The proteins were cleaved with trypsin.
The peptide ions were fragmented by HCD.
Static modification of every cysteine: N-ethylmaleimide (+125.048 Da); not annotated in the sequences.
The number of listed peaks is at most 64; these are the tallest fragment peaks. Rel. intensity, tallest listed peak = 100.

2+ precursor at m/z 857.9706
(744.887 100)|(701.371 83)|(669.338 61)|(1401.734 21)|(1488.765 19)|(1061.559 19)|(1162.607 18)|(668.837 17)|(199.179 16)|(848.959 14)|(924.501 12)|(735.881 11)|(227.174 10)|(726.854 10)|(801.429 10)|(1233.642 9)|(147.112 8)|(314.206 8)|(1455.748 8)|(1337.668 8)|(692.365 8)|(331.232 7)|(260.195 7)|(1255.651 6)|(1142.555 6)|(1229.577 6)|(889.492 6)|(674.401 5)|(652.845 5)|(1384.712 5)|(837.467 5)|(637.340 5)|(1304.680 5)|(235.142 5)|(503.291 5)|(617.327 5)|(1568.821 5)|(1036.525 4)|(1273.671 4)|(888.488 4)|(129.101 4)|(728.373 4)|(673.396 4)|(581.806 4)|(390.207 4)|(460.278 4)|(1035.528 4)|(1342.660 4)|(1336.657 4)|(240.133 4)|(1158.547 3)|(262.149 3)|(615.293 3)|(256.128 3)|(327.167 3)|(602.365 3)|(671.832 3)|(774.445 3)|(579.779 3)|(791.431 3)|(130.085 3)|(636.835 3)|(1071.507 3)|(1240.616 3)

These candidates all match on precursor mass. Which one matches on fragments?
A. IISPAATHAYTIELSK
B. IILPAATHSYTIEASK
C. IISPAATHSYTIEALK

IISPAATHSYTIEALK, choice C.

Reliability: confident
Explained peaks: 147.112 is y1 | 260.195 is y2 | 331.232 is y3 | 460.278 is y4 | 674.401 is y6 | 837.467 is y7 | 924.501 is y8 | 1061.559 is y9 | 1162.607 is y10 | 581.806 is y10^2+ | 1233.642 is y11 | 617.327 is y11^2+ | 1304.680 is y12 | 652.845 is y12^2+ | 1401.734 is y13 | 701.371 is y13^2+ | 1488.765 is y14 | 744.887 is y14^2+ | 801.429 is y15^2+ | 227.174 is b2 | 314.206 is b3 | 791.431 is b8 | 1255.651 is b12 | 1384.712 is b13 | 1455.748 is b14 | 728.373 is b14^2+ | 1568.821 is b15 | 129.101 is y1-H2O | 130.085 is y1-NH3 | 692.365 is y13-H2O^2+ | 735.881 is y14-H2O^2+ | 199.179 is a2 | 848.959 is prec-H2O^2+ | 240.133 is PAA internal | 256.128 is SPA internal | 327.167 is SPAA internal